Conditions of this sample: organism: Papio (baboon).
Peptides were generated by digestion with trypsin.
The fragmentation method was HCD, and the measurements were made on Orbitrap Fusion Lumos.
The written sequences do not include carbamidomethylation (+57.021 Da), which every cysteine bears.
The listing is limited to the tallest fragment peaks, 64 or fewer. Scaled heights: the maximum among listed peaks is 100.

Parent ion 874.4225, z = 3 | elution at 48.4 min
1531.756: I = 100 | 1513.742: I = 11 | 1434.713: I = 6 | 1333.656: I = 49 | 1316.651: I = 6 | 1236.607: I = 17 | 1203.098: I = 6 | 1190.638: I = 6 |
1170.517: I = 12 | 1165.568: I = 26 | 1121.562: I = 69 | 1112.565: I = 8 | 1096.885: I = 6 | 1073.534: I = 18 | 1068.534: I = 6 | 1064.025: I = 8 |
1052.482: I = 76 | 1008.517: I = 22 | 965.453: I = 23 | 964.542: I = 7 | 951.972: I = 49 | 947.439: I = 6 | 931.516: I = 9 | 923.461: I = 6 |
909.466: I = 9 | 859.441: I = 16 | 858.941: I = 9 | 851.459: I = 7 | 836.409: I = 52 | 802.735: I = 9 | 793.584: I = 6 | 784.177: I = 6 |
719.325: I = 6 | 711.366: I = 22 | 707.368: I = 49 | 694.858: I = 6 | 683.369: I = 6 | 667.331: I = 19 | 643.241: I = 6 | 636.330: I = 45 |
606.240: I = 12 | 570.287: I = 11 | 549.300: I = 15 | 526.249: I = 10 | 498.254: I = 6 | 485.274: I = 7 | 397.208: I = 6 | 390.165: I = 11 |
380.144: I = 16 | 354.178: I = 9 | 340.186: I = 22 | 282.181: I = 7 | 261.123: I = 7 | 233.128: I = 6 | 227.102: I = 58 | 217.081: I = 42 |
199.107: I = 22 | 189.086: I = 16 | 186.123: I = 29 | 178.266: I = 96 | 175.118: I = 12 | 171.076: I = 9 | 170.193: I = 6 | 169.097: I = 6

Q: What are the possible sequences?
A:
1. TDYPEIGEGKPTPALSEEASSSSIR, 99%

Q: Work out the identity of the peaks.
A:
internal-PA	169.097
y1	175.118
internal-GK	186.123
a2	189.086
internal-PT	199.107
b2	217.081
internal-PE	227.102
internal-YP-CO	233.128
internal-YP	261.123
internal-PAL	282.181
internal-PEI	340.186
b3	380.144
internal-YPE	390.165
internal-PEIG	397.208
internal-PALSE	498.254
internal-PEIGE	526.249
y5	549.300
b5	606.240
y6	636.330
y13^2+	667.331
y7	707.368
b6	719.325
y8	836.409
y17^2+	858.941
y17^2+ iso1	859.441
y18^2+	923.461
y9-H2O	947.439
y19^2+	951.972
y9	965.453
y20^2+	1008.517
y10	1052.482
y21-H2O^2+	1064.025
y22-H2O^2+	1112.565
y22^2+	1121.562
y11	1165.568
y23^2+	1203.098
y12	1236.607
y13	1333.656
y14	1434.713
y15-H2O	1513.742
y15	1531.756

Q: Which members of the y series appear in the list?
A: y1, y5, y6, y7, y8, y9, y10, y11, y12, y13, y14, y15, y17, y18, y19, y20, y22 and y23.